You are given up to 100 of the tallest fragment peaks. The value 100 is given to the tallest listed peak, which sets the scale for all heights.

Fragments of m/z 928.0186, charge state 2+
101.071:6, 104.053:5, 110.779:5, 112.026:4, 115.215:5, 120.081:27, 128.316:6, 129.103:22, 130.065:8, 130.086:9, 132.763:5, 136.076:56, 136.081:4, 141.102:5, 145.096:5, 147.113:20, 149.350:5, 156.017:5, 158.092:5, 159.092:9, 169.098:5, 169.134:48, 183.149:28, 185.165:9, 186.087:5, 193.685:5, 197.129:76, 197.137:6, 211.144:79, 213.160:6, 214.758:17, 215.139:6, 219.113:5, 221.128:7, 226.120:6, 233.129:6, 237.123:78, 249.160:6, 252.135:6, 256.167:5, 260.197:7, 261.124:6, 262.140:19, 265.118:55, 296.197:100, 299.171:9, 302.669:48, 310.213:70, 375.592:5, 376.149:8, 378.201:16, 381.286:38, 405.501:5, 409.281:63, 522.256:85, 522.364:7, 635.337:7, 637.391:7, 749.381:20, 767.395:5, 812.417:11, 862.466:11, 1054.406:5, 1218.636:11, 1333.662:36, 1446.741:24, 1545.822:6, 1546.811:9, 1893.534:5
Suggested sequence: IPVVLN(deam)GGEIINLPYDK 99%
Modified residues: deamidation on N6
Theoretical neutral mass: 1854.0139 Da
Precursor mass error: +4.7 ppm
Explained intensity: 66%
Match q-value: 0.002
Precursor neutral mass: 1854.023 Da
Order taken from the database: I1-P2, G7-I10, P14-Y15
Fragment matches: 296.20: int(PVV), 522.26: y4, 211.14: b2, 197.13: int(PV), 310.21: b3, 409.28: b4, 136.08: Imm-Y, 169.13: int(PV-CO), 381.29: a4, 1333.66: y12, 183.15: a2, 1446.74: y13, 129.10: y1-H2O, 147.11: y1, 749.38: y6, 262.14: y2, 1218.64: y11, 862.47: y7, 185.17: int(VL-CO), 130.09: y1-NH3, 376.15: int(PYD), 522.36: b5, 635.34: y5, 637.39: b6, 233.13: int(PY-CO), 213.16: int(VL), 261.12: int(PY), 1545.82: y14

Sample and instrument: The sample: organism: mouse gut metagenome; material: faeces. Protease: trypsin. The peptide ions were fragmented by HCD; the mass spectrometer was Q Exactive HF.